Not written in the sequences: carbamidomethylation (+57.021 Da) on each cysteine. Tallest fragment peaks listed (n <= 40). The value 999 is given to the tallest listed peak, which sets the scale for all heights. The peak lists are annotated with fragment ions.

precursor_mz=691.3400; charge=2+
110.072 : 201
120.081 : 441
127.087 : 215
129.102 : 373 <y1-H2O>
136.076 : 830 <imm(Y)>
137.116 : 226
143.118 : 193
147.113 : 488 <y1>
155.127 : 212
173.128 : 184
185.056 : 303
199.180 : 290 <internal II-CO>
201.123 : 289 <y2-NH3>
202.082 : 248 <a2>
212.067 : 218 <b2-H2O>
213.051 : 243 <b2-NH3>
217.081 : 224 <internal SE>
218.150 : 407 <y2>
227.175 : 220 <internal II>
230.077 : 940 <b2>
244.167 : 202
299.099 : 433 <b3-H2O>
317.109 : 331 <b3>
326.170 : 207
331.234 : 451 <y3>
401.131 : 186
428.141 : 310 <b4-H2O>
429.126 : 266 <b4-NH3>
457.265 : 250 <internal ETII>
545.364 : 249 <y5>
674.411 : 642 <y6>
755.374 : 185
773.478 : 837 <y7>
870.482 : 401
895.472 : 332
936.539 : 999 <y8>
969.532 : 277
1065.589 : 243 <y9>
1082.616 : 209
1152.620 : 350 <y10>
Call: DNSEYVETIIAK (prob. 90%)
Formula: C60H96N14O23 | Error: -8.6 ppm | Matched intensity: 72% | Bonds covered: 9 of 11 | Species: Homo sapiens

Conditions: Species of origin: Homo sapiens. The data were collected using HCD fragmentation.